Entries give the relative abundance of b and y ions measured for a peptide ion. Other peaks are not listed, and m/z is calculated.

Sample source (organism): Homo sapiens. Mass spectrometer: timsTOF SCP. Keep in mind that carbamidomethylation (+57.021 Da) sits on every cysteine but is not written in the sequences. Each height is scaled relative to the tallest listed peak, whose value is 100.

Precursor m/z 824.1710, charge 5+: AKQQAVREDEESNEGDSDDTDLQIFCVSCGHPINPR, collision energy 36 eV
[
328.198 / 29 [b3]
386.215 / 60 [y3]
456.257 / 7 [b4]
499.299 / 53 [y4]
519.251 / 100 [y9++]
527.294 / 38 [b5]
568.785 / 38 [y10++]
578.291 / 51 [b10++]
596.352 / 33 [y5]
626.362 / 31 [b6]
642.813 / 35 [b11++]
648.800 / 75 [y11++]
686.329 / 63 [b12++]
722.335 / 57 [y12++]
743.350 / 40 [b13++]
778.877 / 27 [y13++]
782.463 / 27 [b7]
790.432 / 25 [y7]
807.871 / 38 [b14++]
836.382 / 66 [b15++]
842.906 / 63 [y14++]
893.896 / 13 [b16++]
899.448 / 33 [y15++]
950.463 / 13 [y8]
994.925 / 53 [b18++]
1007.485 / 29 [y17++]
1026.533 / 17 [b9]
1037.495 / 7 [y9]
1052.438 / 67 [b19++]
1064.999 / 44 [y18++]
1136.563 / 29 [y10]
1337.589 / 28 [b24++]
]

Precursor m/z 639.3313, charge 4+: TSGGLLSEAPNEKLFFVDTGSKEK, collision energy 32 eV
[
303.130 / 39 [b4]
416.214 / 54 [b5]
491.282 / 62 [y4]
529.298 / 60 [b6]
548.304 / 48 [y5]
579.295 / 41 [y10++]
635.838 / 41 [y11++]
649.352 / 100 [y6]
699.367 / 16 [b14++]
745.373 / 40 [b8]
764.378 / 63 [y7]
764.406 / 79 [y13++]
772.901 / 42 [b15++]
816.410 / 59 [b9]
821.428 / 47 [y14++]
846.436 / 33 [b16++]
863.447 / 36 [y8]
869.954 / 67 [y15++]
905.473 / 46 [y16++]
969.994 / 41 [y17++]
1010.515 / 35 [y9]
1013.510 / 8 [y18++]
1070.052 / 24 [y19++]
1157.584 / 8 [y10]
]

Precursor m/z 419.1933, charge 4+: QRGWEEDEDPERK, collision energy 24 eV
[
265.158 / 51 [y4++]
303.214 / 45 [y2]
322.672 / 62 [y5++]
342.188 / 54 [b3]
432.257 / 49 [y3]
509.228 / 58 [y8++]
528.268 / 28 [b4]
529.309 / 100 [y4]
644.336 / 38 [y5]
657.310 / 52 [b5]
773.379 / 29 [y6]
888.406 / 57 [y7]
]

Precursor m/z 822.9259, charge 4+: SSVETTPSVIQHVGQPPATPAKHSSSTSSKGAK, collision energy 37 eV
[
275.171 / 47 [y3]
403.182 / 37 [b4]
403.266 / 28 [y4]
504.230 / 39 [b5]
538.770 / 69 [y11++]
605.278 / 44 [b6]
686.863 / 34 [y14++]
824.420 / 100 [b16++]
939.474 / 26 [y10]
962.498 / 44 [y20++]
1012.032 / 34 [y21++]
]

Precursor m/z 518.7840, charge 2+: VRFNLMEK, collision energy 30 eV
[
256.177 / 21 [b2]
276.155 / 23 [y2]
403.245 / 36 [b3]
407.196 / 26 [y3]
517.288 / 100 [b4]
520.280 / 19 [y4]
630.372 / 75 [b5]
634.323 / 13 [y5]
761.413 / 53 [b6]
781.391 / 7 [y6]
890.455 / 45 [b7]
]

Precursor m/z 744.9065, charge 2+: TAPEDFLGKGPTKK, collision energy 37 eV
[
270.145 / 58 [b3]
530.330 / 83 [y5]
715.446 / 59 [y7]
828.530 / 100 [y8]
975.599 / 28 [y9]
]

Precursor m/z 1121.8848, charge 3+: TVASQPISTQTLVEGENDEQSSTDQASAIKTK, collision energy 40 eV
[
272.160 / 21 [b3]
359.193 / 80 [b4]
376.255 / 73 [y3]
487.251 / 53 [b5]
584.304 / 24 [b6]
697.388 / 20 [b7]
718.446 / 100 [y7]
747.376 / 29 [y14++]
1326.726 / 11 [b13]
1439.202 / 24 [y27++]
]

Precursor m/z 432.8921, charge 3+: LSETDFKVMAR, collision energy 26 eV
[
376.218 / 62 [y6++]
377.197 / 48 [y3]
433.731 / 46 [y7++]
476.265 / 100 [y4]
484.255 / 77 [y8++]
526.260 / 50 [b9++]
548.776 / 48 [y9++]
592.292 / 54 [y10++]
604.360 / 47 [y5]
751.428 / 60 [y6]
866.455 / 39 [y7]
967.503 / 20 [y8]
]

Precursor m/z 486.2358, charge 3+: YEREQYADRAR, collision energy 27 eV
[
201.632 / 79 [y3++]
246.156 / 65 [y2]
353.661 / 58 [b5++]
376.196 / 39 [y6++]
402.257 / 39 [y3]
435.193 / 74 [b6++]
440.225 / 100 [y7++]
449.214 / 26 [b3]
504.746 / 70 [y8++]
517.284 / 27 [y4]
588.321 / 41 [y5]
706.315 / 9 [b5]
751.385 / 25 [y6]
869.379 / 42 [b6]
]

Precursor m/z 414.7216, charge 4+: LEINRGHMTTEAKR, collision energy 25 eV
[
303.214 / 41 [y2]
342.195 / 73 [b6++]
353.198 / 87 [y6++]
374.251 / 64 [y3]
410.725 / 52 [b7++]
503.294 / 46 [y4]
593.809 / 55 [y10++]
604.341 / 100 [y5]
650.831 / 28 [y11++]
677.333 / 42 [b12++]
705.389 / 43 [y6]
707.373 / 40 [y12++]
836.429 / 52 [y7]
]